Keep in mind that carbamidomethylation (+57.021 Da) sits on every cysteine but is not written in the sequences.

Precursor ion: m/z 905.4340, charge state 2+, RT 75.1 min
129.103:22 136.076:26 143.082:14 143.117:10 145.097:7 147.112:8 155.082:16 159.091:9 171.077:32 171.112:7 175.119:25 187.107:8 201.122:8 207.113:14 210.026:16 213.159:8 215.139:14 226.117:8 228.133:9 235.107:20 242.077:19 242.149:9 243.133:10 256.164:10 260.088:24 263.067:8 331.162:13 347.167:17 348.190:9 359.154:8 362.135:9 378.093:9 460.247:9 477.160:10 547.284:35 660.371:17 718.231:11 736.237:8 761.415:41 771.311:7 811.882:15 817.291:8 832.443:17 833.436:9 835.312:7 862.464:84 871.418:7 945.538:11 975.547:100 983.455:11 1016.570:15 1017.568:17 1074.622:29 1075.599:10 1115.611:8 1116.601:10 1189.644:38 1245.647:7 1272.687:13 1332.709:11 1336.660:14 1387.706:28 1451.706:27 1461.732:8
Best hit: GSDVDM(ox)DVLTTLSLGDR - very strong
Modifications: oxidation on M6
Elemental formula: C73H124N20O31S
Theoretical neutral mass: 1808.8462 Da
Error: +4.0 ppm
Share of listed intensity explained: 58%
Protein match: Collagen alpha-2(VI) chain (COL6A2, P12110)
Location: 977-993
Taxon: Homo sapiens
Order not shown by the fragments: G1-D3, D5-M6, G15-D16
Matched peaks:
  143.117 int(LG-CO)
  171.112 int(LG)
  175.119 y1
  201.122 int(LS)
  213.159 int(VL)
  215.139 int(LT)
  242.077 b3-H2O
  260.088 b3
  263.067 int(DM(ox))
  331.162 a4
  347.167 y3
  359.154 b4
  362.135 int(VDM(ox))
  460.247 y4
  547.284 y5
  660.371 y6
  718.231 b7-H2O
  736.237 b7
  761.415 y7
  771.311 b8-CH4SO
  835.312 b8
  862.464 y8
  975.547 y9
  1074.622 y10
  1189.644 y11
  1272.687 y12-CH4SO
  1387.706 y13-CH4SO
  1451.706 y13

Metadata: The sample is from Homo sapiens. Experimental condition: material: lung tissue; clinical group: lung adenocarcinoma tumor; method: nanoLC-MS/MS, Q Exactive Plus, data-dependent, label-free. Which fragmentation method? HCD.